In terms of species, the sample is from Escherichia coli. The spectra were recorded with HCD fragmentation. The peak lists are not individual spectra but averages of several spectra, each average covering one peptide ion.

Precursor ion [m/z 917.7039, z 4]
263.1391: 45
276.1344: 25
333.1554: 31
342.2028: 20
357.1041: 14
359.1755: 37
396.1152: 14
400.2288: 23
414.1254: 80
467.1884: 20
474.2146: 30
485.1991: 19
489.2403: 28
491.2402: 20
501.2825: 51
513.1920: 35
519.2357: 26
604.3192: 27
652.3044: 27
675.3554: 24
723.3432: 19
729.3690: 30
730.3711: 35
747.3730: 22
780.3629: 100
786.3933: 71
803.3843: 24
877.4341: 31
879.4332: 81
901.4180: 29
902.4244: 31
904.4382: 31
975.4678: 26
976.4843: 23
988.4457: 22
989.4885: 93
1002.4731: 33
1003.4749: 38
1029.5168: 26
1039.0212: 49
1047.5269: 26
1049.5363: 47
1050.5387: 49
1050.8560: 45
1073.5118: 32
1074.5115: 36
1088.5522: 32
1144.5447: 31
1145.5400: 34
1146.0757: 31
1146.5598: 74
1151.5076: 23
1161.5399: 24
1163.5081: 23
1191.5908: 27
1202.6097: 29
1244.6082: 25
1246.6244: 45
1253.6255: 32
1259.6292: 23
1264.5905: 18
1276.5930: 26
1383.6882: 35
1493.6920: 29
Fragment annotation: 989.4885: y19(2+), 1146.5598: y22(2+) iso1, 1039.0212: y20(2+), 1050.5387: y30(3+), 1246.6244: y12, 1050.8560: y30(3+) iso1, 1383.6882: y13, 1088.5522: y21(2+), 333.1554: b3, 904.4382: y17(2+), 877.4341: y8, 1146.0757: y22(2+), 729.3690: y7-17, 474.2146: internal HHAQ, 1202.6097: y23(2+), 604.3192: y5, 1047.5269: y10, 519.2357: b4, 276.1344: b2, 675.3554: y6, 400.2288: y3, 976.4843: y9, 1151.5076: b10, 988.4457: b9, 491.2402: a4, 342.2028: internal LLD, 1264.5905: b11
Top candidate: QFGWPM[Oxidation]GPAYLLDVVGIDTAHHAQAVMAAGFPQR
Probability: 0.98
Mods: oxidation on M6; Intensity explained: 41%; Cleavages seen: 19 of 33; Source protein: Fatty acid oxidation complex subunit alpha (fadB, P21177); Location: 530-563; Organism: Escherichia coli; Stretches of unproven order: Q1-F2, P5-A9, G16-I17, D18-H21, A23-Q24, M27-A28, G30-F31, P32-R34